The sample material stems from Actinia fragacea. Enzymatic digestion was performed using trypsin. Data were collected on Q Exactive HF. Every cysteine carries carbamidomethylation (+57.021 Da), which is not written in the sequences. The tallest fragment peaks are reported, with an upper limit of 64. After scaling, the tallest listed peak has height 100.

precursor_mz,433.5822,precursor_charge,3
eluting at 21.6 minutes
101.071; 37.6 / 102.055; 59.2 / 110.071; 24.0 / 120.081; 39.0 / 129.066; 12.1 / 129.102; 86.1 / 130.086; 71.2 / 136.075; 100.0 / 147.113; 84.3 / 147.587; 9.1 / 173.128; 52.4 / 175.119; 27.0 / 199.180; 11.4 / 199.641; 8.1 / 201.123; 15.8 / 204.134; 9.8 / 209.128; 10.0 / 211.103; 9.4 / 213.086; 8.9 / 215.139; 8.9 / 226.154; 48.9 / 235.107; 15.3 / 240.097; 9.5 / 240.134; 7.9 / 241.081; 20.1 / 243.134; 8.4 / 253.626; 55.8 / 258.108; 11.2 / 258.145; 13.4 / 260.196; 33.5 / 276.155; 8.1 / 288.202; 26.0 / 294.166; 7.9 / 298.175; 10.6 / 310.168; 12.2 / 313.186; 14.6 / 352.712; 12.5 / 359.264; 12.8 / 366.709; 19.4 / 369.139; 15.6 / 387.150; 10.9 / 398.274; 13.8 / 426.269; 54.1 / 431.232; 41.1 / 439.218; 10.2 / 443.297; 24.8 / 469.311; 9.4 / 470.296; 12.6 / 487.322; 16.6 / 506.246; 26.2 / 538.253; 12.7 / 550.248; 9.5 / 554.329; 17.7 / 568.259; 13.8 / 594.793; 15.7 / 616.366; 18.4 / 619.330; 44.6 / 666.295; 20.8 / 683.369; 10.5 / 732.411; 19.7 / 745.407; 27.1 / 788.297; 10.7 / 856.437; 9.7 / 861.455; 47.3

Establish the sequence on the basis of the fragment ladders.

The precursor's neutral mass is 1297.725 Da, given m/z 433.5822 and charge 3+.

y ladder as read from the C-terminus, with water plus a proton (19.018) as the base:
y1 147.113: +128.095 = K
y2 260.196: +113.083 = L/I
y3 359.264: +99.068 = V
y4 487.322: +128.058 = Q
y5 616.366: +129.044 = E
y6 745.407: +129.041 = E
Mass difference, last y ion to MH+: 553.33 = an unassigned stretch

b series, read from the N-terminus, beginning at a proton (1.007):
b2 226.154: +225.147 = a gap consistent with K + P
b3 313.186: +87.032 = S
b4 426.269: +113.083 = L/I
b5 554.329: +128.060 = Q
b6 683.369: +129.040 = E

Putting the steps together: <gap 225.147>SLQEEQVLK. This is not a full sequence. L = Leu or Ile.

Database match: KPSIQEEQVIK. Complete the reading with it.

- KP: calculated 225.148, observed 225.147
Whole peptide: calculated 1297.724 Da, measured 1297.725.

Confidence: near certain, 99%
Labelled peaks:
| m/z | ion |
|---|---|
| 129.102 | y1-H2O |
| 147.113 | y1 |
| 130.086 | y1-NH3 |
| 102.055 | immonium E |
| 426.269 | b4 |
| 226.154 | b2 |
| 101.071 | immonium Q |
| 260.196 | y2 |
| 745.407 | y6 |
| 616.366 | y5 |
| 554.329 | b5 |
| 487.322 | y4 |
| 369.139 | internal QEE-H2O |
| 313.186 | b3 |
| 398.274 | a4 |
| 359.264 | y3 |
| 470.296 | y4-NH3 |
| 387.150 | internal QEE |
| 298.175 | internal PSI |
| 683.369 | b6 |
| 209.128 | b2-NH3 |
| 856.437 | y7-NH3 |
| 469.311 | y4-H2O |